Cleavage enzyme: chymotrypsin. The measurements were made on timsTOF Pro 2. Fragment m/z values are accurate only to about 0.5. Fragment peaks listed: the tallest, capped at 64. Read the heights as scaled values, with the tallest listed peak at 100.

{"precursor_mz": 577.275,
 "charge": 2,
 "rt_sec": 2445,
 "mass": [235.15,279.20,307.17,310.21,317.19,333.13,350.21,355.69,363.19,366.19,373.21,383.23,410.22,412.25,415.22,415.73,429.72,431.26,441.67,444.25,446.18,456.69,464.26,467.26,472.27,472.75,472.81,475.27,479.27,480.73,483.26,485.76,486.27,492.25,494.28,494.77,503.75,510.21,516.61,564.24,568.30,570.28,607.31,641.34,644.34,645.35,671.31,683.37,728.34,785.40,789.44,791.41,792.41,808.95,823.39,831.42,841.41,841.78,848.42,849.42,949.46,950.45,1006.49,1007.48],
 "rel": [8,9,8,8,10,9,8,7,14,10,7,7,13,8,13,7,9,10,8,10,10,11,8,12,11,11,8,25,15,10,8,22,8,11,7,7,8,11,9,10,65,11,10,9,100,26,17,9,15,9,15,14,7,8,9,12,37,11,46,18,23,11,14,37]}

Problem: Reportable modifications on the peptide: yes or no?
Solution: No, none to report.

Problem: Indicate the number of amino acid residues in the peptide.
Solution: 10 amino acid residues.

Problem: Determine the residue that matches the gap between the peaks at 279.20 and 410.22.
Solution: The difference is 131.02, which corresponds to methionine (M), residue mass 131.04.

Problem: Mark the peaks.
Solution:
mz,ion
279.20,y2
363.19,b4
410.22,y3
475.27,y8++
492.25,b5-H2O
503.75,y9++
510.21,b5
568.30,prec-H2O++
607.31,b6
644.34,y5
645.35,y5 iso1
791.41,y6
792.41,y6 iso1
848.42,y7
849.42,y7 iso1
949.46,y8
950.45,y8 iso1
1006.49,y9

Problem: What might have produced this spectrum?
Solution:
1) FGTGFPHMLF (confidence 99%)

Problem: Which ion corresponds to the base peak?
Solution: m/z 644.34 is due to y5, that is, the last 5 residues (PHMLF), charge 1+.

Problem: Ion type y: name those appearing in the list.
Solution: y2, y3, y5, y6, y7, y8 and y9.